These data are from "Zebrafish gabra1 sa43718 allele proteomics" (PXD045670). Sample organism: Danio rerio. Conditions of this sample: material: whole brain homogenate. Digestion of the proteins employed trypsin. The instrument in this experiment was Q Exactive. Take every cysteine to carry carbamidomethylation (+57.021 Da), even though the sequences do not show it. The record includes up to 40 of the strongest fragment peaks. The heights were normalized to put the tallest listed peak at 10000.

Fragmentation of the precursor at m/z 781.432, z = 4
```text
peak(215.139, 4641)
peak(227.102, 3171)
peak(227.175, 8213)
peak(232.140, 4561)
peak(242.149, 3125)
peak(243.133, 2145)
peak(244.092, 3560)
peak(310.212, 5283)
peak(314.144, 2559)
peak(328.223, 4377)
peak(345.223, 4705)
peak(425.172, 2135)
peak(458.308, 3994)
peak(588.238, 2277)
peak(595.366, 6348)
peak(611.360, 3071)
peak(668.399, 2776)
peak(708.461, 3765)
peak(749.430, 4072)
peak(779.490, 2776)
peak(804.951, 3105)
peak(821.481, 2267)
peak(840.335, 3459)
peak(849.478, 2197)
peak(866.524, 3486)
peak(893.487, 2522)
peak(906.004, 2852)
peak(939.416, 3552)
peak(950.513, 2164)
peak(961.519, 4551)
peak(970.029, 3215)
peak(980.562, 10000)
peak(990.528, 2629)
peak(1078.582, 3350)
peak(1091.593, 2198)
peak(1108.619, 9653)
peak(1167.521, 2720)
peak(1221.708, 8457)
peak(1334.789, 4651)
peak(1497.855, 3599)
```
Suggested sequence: IITITGTQDQIQNAQYLLQNSALHLLGR (prob. 0.99)
Modified residues: none | Chemical formula: C137H228N40O43 | Monoisotopic mass: 3121.6884 Da | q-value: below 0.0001 | Precursor neutral mass: 3121.699 Da | Order not fixed by the main ion series: I4-I11, N13-Q15, A22-L23, G27-R28
Labelled peaks: 215.139 = int IT, 227.175 = b2, 232.140 = y2, 242.149 = int QI, 244.092 = int QD, 310.212 = b3-H2O, 314.144 = int QNA, 328.223 = b3, 345.223 = y3, 458.308 = y4, 595.366 = y5, 611.360 = y11²⁺, 749.430 = y13²⁺, 779.490 = y7, 804.951 = y14-NH3²⁺, 866.524 = y8, 906.004 = y16²⁺, 961.519 = y17-NH3²⁺, 970.029 = y17²⁺, 980.562 = y9, 1091.593 = y10-NH3, 1108.619 = y10, 1221.708 = y11, 1334.789 = y12, 1497.855 = y13